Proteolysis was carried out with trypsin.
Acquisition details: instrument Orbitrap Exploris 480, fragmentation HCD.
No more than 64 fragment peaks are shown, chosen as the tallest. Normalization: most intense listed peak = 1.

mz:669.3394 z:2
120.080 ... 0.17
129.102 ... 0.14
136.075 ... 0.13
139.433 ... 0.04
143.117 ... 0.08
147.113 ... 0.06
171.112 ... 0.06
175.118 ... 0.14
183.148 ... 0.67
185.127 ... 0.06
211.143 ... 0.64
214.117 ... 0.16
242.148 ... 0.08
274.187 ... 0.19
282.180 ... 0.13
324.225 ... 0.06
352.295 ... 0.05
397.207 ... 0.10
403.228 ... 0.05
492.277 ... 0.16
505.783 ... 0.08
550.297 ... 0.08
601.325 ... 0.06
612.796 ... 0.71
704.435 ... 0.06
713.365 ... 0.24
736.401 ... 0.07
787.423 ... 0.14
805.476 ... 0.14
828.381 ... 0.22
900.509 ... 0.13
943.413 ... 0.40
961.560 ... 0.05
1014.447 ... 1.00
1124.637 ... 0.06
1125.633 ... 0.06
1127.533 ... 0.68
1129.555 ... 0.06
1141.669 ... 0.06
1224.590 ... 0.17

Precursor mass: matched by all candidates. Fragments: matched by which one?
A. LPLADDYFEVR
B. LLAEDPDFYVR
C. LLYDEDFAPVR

A, namely LPLADDYFEVR. For the b and y ions, the match counts are 13 for A, 4 for B and 4 for C.

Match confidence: 99%
Peaks accounted for: 175.12 y1 | 274.19 y2 | 403.23 y3 | 550.30 y4 | 713.37 y5 | 828.38 y6 | 943.41 y7 | 1014.45 y8 | 1127.53 y9 | 1224.59 y10 | 612.80 y10++ | 211.14 b2 | 324.23 b3 | 492.28 b5-H2O | 183.15 a2 | 185.13 LA internal | 282.18 PLA internal | 397.21 PLAD internal | 120.08 Imm-F | 136.08 Imm-Y